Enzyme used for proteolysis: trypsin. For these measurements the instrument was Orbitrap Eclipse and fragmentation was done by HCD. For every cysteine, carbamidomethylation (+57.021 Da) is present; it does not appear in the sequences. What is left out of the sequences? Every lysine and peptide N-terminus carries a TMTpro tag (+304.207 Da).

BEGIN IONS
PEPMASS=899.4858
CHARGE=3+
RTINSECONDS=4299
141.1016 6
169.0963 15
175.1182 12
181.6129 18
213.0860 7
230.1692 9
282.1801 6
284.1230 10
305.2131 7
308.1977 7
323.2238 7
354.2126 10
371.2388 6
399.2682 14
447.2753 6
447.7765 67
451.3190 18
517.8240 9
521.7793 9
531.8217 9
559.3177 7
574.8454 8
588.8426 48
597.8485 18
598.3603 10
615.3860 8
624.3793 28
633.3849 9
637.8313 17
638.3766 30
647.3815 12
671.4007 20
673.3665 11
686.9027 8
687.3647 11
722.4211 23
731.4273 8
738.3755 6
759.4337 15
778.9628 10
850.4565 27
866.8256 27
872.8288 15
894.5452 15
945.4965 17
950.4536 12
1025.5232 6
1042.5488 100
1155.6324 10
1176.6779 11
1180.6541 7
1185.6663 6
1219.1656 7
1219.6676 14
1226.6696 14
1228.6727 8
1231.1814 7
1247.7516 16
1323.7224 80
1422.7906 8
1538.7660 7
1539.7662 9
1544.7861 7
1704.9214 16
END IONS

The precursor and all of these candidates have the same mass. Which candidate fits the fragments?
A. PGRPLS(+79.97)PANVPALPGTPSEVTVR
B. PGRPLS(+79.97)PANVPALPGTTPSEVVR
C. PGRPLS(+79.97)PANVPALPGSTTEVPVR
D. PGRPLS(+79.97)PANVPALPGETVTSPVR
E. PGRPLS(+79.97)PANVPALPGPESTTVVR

Pick D, PGRPLS(+79.97)PANVPALPGETVTSPVR.

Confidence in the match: 99%
Interpreted peaks: 141.1016 PA-CO internal, 169.0963 PA internal, 175.1182 y1, 282.1801 PAL internal, 284.1230 PGE internal, 305.2131 whole tag, 308.1977 b3++, 354.2126 y3-NH3, 371.2388 y3, 447.7765 b6-H3PO4++, 521.7793 y10++, 531.8217 b8-H3PO4++, 559.3177 y5, 588.8426 b9-H3PO4++, 598.3603 b3-NH3, 615.3860 b3, 637.8313 b9++, 638.3766 b10-H3PO4++, 686.9027 b11-H3PO4++, 687.3647 b10++, 722.4211 b12-H3PO4++, 759.4337 y7, 778.9628 b13-H3PO4++, 866.8256 p-H3PO4+++, 894.5452 b6-H3PO4, 945.4965 y9, 1025.5232 y10-NH3, 1042.5488 y10, 1155.6324 y11, 1176.6779 b9-H3PO4, 1226.6696 y12, 1323.7224 y13, 1422.7906 y14, 1704.9214 y17